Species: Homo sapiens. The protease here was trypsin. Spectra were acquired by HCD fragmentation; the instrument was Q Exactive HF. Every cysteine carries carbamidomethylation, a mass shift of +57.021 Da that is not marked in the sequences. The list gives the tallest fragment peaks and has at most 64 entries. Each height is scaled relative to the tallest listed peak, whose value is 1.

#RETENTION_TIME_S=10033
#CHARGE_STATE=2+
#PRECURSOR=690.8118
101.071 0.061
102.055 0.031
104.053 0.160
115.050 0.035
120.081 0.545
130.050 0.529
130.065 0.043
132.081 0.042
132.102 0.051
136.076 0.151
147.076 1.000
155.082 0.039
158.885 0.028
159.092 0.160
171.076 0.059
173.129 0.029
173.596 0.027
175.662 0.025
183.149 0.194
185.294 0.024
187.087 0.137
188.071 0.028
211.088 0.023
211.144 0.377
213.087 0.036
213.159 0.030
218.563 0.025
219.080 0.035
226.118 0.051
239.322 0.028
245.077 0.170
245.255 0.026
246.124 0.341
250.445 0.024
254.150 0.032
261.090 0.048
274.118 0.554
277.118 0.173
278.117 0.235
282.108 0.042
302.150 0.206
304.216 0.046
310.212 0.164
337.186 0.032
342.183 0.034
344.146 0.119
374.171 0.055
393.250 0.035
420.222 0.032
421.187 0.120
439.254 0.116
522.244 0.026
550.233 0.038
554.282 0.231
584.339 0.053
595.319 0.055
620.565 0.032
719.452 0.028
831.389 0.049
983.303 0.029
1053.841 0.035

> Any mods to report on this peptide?
No, there is none to report.

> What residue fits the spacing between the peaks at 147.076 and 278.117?
Spacing 131.041 -> methionine (M), residue mass 131.040.

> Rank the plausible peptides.
SWFEPLVEDMQ
Probability correct: 0.98
Next best: none found

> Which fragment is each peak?
101.071 = imm. Q; 102.055 = imm. E; 104.053 = imm. M; 120.081 = imm. F; 130.050 = y1-NH3; 147.076 = y1; 159.092 = imm. W; 183.149 = internal PL-CO; 211.144 = internal PL; 213.159 = internal LV; 245.077 = internal ED; 246.124 = a2; 261.090 = y2-NH3; 274.118 = b2; 277.118 = internal FE; 278.117 = y2; 310.212 = internal PLV; 344.146 = internal VED; 374.171 = internal FEP; 421.187 = b3; 439.254 = internal EPLV; 550.233 = b4; 554.282 = internal PLVED; 831.389 = y7